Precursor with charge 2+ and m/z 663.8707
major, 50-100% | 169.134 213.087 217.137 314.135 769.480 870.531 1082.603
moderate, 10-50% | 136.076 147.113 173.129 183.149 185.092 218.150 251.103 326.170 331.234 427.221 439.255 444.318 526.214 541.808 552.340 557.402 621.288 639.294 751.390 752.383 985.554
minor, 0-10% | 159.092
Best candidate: IMPDTPDIILAK (0.99)
Modified residues: none
Share of listed intensity explained: 75%
Bonds covered: 9 of 11
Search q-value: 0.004
Protein match: Nebulin (Neb, A0A571BF58)
Observed mass: 1325.727 Da
Peak assignments:
- y1, 147.113
- y2, 218.150
- y3, 331.234
- y4, 444.318
- y5, 557.402
- y7, 769.480
- y8, 870.531
- y9, 985.554
- y10, 1082.603
- y10(2+), 541.808
- a2, 217.137
- internal PD-CO, 185.092
- internal PD, 213.087
- internal PDT, 314.135
- internal PDI, 326.170
- internal TPDI, 427.221
- internal PDII, 439.255
- internal PDTPD, 526.214
- internal PDIIL, 552.340
- internal PDTPDI, 639.294

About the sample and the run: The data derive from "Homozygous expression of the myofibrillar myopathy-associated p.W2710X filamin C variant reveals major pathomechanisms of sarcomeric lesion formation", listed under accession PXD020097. The sample under study is from Mus musculus. Sample conditions: material: soleus muscle fiber sarcoplasm, laser-microdissected; extract: tryptic digest. Peptides were generated by digestion with trypsin. Which instrument? Q Exactive.